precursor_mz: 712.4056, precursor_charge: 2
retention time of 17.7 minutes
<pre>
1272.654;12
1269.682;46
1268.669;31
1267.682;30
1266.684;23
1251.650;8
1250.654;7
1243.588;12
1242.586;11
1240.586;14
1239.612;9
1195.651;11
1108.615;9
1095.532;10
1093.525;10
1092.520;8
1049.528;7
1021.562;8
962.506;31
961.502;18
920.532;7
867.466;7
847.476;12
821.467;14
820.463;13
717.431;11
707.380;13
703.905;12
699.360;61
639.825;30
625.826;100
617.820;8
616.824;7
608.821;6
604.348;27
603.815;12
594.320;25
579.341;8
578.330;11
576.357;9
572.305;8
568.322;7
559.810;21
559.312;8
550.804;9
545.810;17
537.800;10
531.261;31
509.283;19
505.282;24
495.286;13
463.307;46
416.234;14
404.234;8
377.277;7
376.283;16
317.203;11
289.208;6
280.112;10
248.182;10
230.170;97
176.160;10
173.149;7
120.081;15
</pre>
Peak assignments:
y1: 376.283
y2: 463.307
y3: 578.330
y4: 707.380
y5: 820.463
b1: 317.203
b2: 404.234
b3: 505.282
b4: 604.348
b5: 717.431
b7: 961.502
a1: 289.208
a4: 576.357
prec-NH3^2: 703.905
whole tag: 230.170
Ranked matches:
1) [TMT6plex]-SSTVLEDSK[TMT6plex] 99%
PTMs: a TMT 6/10/11-plex tag on the N-terminus and a TMT 6/10/11-plex tag on K9
Molecular formula: C55[13C]8H108N12[15N]2O22
Protein match: Serum amyloid A-4 protein (SAA4, P35542)
Residues whose order the peaks leave open: none

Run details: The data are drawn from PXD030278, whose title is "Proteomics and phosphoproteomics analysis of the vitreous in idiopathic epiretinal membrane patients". organism=Homo sapiens. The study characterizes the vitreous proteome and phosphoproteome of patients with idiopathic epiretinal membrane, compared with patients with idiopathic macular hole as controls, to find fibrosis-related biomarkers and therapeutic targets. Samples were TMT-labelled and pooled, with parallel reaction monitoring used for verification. Recorded for this sample: material: vitreous humor. Enzymatic digestion was performed using trypsin. The instrument was Orbitrap Exploris 480, and the fragmentation method was HCD.